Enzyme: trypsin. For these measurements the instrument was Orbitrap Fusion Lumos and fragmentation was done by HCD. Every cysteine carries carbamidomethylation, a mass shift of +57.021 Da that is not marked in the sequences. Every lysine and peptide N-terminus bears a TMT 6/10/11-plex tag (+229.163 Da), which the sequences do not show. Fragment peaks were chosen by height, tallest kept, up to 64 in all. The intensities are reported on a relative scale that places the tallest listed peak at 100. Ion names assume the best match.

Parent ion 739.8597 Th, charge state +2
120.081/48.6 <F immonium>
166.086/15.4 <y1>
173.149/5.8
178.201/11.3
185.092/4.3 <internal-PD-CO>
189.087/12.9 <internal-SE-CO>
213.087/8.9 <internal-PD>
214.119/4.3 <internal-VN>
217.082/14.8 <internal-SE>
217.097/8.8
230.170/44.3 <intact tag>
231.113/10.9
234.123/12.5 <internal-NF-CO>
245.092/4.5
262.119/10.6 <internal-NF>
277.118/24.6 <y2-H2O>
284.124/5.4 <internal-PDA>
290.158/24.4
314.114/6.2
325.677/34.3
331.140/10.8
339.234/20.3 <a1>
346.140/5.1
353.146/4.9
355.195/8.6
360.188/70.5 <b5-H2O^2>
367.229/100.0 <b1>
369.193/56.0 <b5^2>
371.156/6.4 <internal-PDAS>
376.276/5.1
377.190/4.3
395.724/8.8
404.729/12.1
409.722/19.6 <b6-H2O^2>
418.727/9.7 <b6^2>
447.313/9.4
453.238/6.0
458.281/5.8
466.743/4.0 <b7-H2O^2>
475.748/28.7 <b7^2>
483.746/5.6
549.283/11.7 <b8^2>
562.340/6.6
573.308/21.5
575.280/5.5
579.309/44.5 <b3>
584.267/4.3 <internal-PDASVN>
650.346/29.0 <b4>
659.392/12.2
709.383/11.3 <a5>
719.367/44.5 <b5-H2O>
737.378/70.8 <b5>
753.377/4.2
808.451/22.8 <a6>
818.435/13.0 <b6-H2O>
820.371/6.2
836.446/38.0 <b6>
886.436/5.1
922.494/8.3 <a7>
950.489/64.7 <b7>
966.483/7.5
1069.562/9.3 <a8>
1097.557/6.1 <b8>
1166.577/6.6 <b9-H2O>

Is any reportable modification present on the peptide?
No, nothing to report.

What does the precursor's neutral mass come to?
Multiplying (m/z − 1.00728) by 2 gives a neutral mass of 1477.705 Da.

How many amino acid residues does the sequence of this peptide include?
The peptide has 11 residues.

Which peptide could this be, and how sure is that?
HPDASVNFSEF [very high]

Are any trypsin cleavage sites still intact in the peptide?
No missed sites.

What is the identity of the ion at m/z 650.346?
Peak m/z 650.346 -> b4: the first 4 residues (HPDA), charge 1+.